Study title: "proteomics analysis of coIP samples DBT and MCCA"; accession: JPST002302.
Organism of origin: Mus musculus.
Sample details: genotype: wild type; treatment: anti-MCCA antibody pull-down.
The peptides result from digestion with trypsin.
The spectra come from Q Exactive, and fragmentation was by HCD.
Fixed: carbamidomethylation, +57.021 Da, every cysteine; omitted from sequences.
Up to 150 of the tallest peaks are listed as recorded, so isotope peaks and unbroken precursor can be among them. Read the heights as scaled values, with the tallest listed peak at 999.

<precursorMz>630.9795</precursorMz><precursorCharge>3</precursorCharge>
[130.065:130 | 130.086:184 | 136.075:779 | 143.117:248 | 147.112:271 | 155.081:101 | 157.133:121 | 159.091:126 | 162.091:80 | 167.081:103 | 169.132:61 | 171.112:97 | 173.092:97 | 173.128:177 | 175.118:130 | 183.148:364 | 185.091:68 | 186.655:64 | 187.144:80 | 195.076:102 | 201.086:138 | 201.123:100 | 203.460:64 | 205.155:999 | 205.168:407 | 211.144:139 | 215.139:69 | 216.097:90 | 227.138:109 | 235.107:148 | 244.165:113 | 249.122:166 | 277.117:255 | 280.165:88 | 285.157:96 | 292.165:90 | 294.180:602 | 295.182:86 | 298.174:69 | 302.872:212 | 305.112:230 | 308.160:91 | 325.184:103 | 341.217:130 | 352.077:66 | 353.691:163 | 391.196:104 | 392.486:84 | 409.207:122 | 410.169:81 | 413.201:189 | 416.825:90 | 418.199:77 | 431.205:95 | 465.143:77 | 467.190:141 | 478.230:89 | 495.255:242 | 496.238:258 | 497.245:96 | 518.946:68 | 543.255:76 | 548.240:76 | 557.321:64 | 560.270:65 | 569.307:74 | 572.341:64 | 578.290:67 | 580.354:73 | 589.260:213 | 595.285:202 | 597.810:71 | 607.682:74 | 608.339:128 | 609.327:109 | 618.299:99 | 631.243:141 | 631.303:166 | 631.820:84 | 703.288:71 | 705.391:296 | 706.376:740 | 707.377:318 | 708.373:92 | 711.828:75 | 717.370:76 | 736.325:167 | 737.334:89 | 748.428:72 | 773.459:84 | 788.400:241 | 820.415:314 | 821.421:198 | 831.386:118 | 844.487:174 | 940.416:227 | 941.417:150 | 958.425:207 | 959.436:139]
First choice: EAYKDFFGINPISN(+0.98)FK (98%)
Mods: deamidation on N14
Calculated mass: 1889.9200 Da
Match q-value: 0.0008
Species: Mus musculus
Precursor neutral mass: 1889.917 Da
Residues whose order the peaks leave open: E1-A2, Y3-G8
Fragment assignments:
147.112 y1
294.180 y2
409.207 y3
496.238 y4
609.327 y5
706.376 y6
353.691 y6(2+)
820.415 y7
201.086 b2
958.425 b8
130.086 y1-17
391.196 y3-18
478.230 y4-18
589.260 b5-18
736.325 b6-18
940.416 b8-18
173.092 a2
280.165 internal PIS-18
285.157 internal GIN
298.174 internal PIS
325.184 internal INP
410.169 internal DFF
413.201 internal PISN(+0.98)
467.190 internal DFFG
560.270 internal PISN(+0.98)F
136.075 immonium Y
295.182 y2 iso1
497.245 y4 iso1
707.377 y6 iso1
737.334 b6-18 iso1
821.421 y7 iso1
941.417 b8-18 iso1
959.436 b8 iso1